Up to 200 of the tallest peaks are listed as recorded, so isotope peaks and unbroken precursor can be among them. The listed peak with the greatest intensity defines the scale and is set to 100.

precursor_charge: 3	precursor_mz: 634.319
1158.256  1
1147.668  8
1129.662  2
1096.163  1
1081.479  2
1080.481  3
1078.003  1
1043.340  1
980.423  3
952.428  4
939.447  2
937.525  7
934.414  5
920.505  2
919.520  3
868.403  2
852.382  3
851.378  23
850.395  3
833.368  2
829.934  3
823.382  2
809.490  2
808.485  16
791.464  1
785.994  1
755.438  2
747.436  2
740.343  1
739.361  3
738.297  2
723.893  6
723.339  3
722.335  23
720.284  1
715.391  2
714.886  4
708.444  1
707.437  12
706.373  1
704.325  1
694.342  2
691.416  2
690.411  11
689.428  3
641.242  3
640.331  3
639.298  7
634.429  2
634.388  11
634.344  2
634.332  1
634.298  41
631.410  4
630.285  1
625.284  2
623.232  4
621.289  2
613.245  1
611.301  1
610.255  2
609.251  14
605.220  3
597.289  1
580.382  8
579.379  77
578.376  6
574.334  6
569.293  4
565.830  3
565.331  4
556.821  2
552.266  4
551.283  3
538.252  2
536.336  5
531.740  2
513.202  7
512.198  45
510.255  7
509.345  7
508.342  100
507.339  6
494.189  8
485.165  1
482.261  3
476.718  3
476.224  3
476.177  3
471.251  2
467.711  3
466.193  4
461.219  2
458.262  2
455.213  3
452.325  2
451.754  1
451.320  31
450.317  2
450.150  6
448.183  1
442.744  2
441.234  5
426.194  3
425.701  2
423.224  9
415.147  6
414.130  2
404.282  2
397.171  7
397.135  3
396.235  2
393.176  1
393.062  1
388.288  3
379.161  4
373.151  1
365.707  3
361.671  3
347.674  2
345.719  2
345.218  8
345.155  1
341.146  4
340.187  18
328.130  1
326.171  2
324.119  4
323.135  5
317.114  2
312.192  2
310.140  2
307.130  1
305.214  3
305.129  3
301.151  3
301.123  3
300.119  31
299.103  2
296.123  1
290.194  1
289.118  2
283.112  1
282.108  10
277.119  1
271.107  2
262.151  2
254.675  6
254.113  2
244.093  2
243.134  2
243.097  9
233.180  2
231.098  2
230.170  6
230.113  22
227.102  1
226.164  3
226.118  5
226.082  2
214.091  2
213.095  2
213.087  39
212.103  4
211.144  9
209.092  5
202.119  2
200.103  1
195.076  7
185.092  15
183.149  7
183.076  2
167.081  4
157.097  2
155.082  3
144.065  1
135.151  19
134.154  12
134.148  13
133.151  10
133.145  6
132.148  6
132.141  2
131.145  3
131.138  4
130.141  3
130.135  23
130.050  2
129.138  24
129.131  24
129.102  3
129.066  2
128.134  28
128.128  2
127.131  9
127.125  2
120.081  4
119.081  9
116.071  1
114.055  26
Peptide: (+42.01)-AEPDPSDPLETQAGK(+304.21) 99%
Modified residues: acetylation on the N-terminus and a TMTpro tag on K15; Formula: C75[13C]7H130N18[15N]2O31; Explained intensity: 59%; Species: Mus musculus; Residues whose order the peaks leave open: P3-D4, P5-D7, P8-L9
Peak labels: 114.055 = b1, 127.125 = tag reporter, 127.131 = tag reporter, 128.128 = tag reporter, 128.134 = tag reporter, 129.131 = tag reporter, 129.138 = tag reporter, 130.135 = tag reporter, 130.141 = tag reporter, 131.138 = tag reporter, 131.145 = tag reporter, 132.141 = tag reporter, 132.148 = tag reporter, 133.145 = tag reporter, 133.151 = tag reporter, 134.148 = tag reporter, 134.154 = tag reporter, 135.151 = tag reporter, 226.164 = y1(2+), 243.097 = b2, 254.675 = y2(2+), 282.108 = DPS-18 internal, 283.112 = DPS-18 internal isotope, 290.194 = y3(2+), 300.119 = DPS internal, 301.123 = DPS internal isotope, 301.151 = TQA internal, 305.214 = cleaved tag, 310.140 = PDP internal, 326.171 = DPL internal, 340.187 = PLE internal, 396.235 = y5-17(2+), 397.171 = PDPS internal, 415.147 = DPSD internal, 441.234 = PLET internal, 451.320 = y1, 452.325 = y1 isotope, 455.213 = DPLE internal, 508.342 = y2, 509.345 = y2 isotope, 510.255 = PSDPL internal, 512.198 = PDPSD internal, 513.202 = PDPSD internal isotope, 565.331 = y8-18(2+), 565.830 = y8-18(2+) isotope, 569.293 = PLETQ internal, 574.334 = y8(2+), 579.379 = y3, 580.382 = y3 isotope, 609.251 = PDPSDP internal, 610.255 = PDPSDP internal isotope, 639.298 = PSDPLE internal, 640.331 = PLETQA internal, 689.428 = y4-18, 690.411 = y4-17, 691.416 = y4-17 isotope, 707.437 = y4, 708.444 = y4 isotope, 714.886 = y11-18(2+), 715.391 = y11-18(2+) isotope, 723.893 = y11(2+), 791.464 = y5-17, 808.485 = y5, 809.490 = y5 isotope, 829.934 = y13(2+), 919.520 = y6-18, 920.505 = y6-17, 937.525 = y6, 1129.662 = y8-18, 1147.668 = y8

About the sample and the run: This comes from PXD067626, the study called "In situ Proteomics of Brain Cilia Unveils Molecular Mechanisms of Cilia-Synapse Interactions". Derived from Mus musculus. Sample details: extract: streptavidin-enriched biotinylated proteins; fraction: fraction 2. The protein sample was treated with trypsin for digestion. For these spectra the fragmentation method was HCD.